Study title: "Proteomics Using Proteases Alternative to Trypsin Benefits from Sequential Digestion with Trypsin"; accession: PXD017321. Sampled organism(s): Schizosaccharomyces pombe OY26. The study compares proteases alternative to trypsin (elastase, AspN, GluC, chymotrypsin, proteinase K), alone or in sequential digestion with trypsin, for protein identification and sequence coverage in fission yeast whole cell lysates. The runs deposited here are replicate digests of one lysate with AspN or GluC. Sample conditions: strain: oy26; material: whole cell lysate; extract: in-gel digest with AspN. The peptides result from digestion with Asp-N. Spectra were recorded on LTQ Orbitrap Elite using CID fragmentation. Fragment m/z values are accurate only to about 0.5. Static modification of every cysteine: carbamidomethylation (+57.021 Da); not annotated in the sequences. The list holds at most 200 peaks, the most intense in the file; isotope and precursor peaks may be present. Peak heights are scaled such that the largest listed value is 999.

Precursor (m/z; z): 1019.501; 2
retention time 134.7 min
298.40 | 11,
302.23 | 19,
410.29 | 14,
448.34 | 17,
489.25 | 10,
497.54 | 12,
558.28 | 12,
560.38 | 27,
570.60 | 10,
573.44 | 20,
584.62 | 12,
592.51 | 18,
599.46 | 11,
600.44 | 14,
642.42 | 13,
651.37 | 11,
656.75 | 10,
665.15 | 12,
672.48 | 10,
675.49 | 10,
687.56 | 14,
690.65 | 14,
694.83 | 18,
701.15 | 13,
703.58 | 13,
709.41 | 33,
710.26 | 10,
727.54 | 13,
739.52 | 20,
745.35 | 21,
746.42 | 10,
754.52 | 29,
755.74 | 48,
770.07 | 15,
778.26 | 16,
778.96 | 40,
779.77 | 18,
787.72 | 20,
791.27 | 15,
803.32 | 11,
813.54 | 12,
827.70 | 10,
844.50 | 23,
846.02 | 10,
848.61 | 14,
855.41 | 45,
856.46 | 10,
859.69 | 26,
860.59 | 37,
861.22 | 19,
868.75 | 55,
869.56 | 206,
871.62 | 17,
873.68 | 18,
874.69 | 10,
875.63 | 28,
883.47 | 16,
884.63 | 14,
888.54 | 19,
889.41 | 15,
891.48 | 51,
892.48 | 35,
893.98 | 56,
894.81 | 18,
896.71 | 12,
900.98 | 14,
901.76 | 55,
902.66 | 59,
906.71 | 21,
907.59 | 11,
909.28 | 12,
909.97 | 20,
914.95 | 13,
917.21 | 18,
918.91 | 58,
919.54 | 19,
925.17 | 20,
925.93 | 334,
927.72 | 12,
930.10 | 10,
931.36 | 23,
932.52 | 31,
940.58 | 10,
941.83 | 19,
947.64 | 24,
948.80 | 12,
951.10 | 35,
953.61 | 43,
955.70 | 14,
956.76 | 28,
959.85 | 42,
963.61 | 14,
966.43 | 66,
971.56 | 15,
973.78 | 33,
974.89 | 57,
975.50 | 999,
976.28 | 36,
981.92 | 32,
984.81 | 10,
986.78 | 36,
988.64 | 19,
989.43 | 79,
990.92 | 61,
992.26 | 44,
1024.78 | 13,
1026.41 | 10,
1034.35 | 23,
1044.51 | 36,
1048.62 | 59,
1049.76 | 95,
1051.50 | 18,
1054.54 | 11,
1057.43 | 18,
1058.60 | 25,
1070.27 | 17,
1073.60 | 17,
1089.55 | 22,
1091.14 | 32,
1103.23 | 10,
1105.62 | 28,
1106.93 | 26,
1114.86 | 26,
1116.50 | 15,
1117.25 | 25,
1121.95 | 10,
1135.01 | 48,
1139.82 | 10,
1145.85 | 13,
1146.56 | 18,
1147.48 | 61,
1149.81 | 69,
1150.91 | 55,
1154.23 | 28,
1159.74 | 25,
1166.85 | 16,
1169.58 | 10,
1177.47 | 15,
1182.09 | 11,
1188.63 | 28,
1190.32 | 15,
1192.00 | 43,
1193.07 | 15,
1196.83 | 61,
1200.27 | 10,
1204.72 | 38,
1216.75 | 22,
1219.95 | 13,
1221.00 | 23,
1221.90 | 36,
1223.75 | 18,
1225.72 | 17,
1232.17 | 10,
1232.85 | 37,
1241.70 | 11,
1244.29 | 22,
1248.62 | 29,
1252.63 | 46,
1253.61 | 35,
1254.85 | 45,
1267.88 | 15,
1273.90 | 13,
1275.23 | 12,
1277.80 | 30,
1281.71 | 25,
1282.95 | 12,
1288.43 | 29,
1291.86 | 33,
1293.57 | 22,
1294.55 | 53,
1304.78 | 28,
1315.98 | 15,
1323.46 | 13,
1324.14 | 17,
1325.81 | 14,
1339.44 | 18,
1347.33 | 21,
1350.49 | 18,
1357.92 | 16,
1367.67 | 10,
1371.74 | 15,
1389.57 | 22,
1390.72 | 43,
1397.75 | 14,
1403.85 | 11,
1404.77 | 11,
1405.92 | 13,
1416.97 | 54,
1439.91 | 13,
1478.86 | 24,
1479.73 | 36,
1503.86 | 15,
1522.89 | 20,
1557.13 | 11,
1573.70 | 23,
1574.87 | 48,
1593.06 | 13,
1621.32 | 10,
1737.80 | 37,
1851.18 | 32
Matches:
- DISMIGQFGVGFYSAYLVA [strong, 90%]
PTMs: none
Elemental formula: C96H140N20O27S
Theoretical neutral mass: 2036.9918 Da
Matched intensity: 6%
Protein's organism: Schizosaccharomyces pombe
Measured neutral mass: 2036.987 Da
Fragment assignments: {"560.38": "b5", "745.35": "b7", "746.42": "b7 iso1", "932.52": "b9-17", "1048.62": "b10", "1089.55": "y10", "1105.62": "b11", "1252.63": "b12", "1253.61": "b12 iso1", "1478.86": "y14", "1574.87": "y15-17"}